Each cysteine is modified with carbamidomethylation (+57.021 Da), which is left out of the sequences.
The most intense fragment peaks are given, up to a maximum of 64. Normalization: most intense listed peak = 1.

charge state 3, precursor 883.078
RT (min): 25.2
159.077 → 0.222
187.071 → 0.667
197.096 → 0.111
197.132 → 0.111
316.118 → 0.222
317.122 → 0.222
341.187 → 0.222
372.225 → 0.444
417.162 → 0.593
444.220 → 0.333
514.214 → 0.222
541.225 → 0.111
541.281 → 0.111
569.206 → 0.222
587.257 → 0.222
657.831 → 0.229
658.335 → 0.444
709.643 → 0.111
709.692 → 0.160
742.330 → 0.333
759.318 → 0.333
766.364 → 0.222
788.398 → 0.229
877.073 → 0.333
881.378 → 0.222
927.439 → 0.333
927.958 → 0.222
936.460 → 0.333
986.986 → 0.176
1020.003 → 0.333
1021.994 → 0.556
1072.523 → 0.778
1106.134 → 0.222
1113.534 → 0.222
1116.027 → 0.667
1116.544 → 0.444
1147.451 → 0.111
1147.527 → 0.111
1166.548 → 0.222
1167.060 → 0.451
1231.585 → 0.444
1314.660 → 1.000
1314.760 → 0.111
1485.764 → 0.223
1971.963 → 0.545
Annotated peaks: 159.08 a2, 187.07 b2, 316.12 b3, 372.23 y4, 417.16 b4, 657.83 y12(2+), 759.32 b8-H2O, 788.40 y8, 877.07 precursor-H2O(3+), 927.44 y17-NH3(2+), 1021.99 y19(2+), 1072.52 y20(2+), 1116.03 y21(2+), 1166.55 y22(2+), 1314.66 y12, 1971.96 y18
Best hit: DAETSTATQEEGIPDKWMGLDAGPK
Probability correct: 90%
Theoretical neutral mass: 2646.2119 Da; Bond coverage: 9 of 24; Observed mass: 2646.212 Da

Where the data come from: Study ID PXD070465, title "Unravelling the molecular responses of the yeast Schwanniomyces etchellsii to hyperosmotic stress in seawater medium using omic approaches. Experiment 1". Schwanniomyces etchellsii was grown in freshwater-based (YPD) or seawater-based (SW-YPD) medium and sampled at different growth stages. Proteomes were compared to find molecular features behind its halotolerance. The sample: organism: Schwanniomyces etchellsii; strain: CECT 11406; material: yeast cells. Digestion enzyme: trypsin. What were the spectra measured on? TripleTOF 6600+.